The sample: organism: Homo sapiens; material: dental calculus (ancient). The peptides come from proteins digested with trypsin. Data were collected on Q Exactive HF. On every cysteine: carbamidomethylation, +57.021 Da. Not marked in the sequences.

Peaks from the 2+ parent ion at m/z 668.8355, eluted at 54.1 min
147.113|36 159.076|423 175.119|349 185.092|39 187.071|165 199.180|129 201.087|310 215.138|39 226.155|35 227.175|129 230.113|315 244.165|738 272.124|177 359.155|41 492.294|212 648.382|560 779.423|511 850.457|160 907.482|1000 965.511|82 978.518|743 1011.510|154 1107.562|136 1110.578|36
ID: SAAEAGAMGVGLFR
Probability: 99%
Elemental formula: C57H93N17O18S | Calculated monoisotopic mass: 1335.6605 Da | Intensity explained: 76% | Neutral mass: 1335.656 Da
Fragment assignments:
147.113|36[unassigned] 159.076|423[b_2] 175.119|349[y_1] 185.092|39[unassigned] 187.071|165[unassigned] 199.180|129[unassigned] 201.087|310[internal-AE] 215.138|39[unassigned] 226.155|35[unassigned] 227.175|129[unassigned] 230.113|315[b_3] 244.165|738[unassigned] 272.124|177[internal-AAE] 359.155|41[b_4] 492.294|212[y_4] 648.382|560[y_6] 779.423|511[y_7] 850.457|160[y_8] 907.482|1000[y_9] 965.511|82[unassigned] 978.518|743[y_10] 1011.510|154[unassigned] 1107.562|136[y_11] 1110.578|36[unassigned]